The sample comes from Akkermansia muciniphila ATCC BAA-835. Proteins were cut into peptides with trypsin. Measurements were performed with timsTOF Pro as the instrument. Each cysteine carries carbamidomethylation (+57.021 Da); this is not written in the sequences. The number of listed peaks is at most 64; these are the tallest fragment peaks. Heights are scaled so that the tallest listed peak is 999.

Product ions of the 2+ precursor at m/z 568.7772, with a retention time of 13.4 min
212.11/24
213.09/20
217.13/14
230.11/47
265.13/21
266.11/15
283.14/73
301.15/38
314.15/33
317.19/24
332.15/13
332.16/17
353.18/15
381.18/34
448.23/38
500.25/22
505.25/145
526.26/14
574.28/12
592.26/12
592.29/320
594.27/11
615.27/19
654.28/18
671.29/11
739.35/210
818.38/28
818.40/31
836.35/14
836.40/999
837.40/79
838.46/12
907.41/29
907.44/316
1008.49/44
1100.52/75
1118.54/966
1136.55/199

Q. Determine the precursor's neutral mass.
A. A neutral mass of 1135.540 Da follows from (m/z − 1.00728) × 2.

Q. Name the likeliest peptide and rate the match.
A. QTAPFSGMAAR
Probability correct: 99%

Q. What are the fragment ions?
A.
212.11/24 n/a
213.09/20 b2-NH3
217.13/14 n/a
230.11/47 b2
265.13/21 n/a
266.11/15 n/a
283.14/73 b3-H2O
301.15/38 b3
314.15/33 internal-PFS-H2O
317.19/24 y3
332.15/13 n/a
332.16/17 internal-PFS
353.18/15 n/a
381.18/34 b4-NH3
448.23/38 y4
500.25/22 n/a
505.25/145 y5
526.26/14 n/a
574.28/12 n/a
592.26/12 n/a
592.29/320 y6
594.27/11 n/a
615.27/19 b6-NH3
654.28/18 n/a
671.29/11 n/a
739.35/210 y7
818.38/28 n/a
818.40/31 y8-H2O
836.35/14 n/a
836.40/999 y8
837.40/79 n/a
838.46/12 n/a
907.41/29 n/a
907.44/316 y9
1008.49/44 y10
1100.52/75 n/a
1118.54/966 n/a
1136.55/199 p

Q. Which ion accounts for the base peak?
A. m/z 836.40 is due to y8, that is, the last 8 residues (PFSGMAAR), charge 1+.

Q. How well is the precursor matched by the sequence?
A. The calculated m/z comes out at 568.7795, for an error of -4.0 ppm.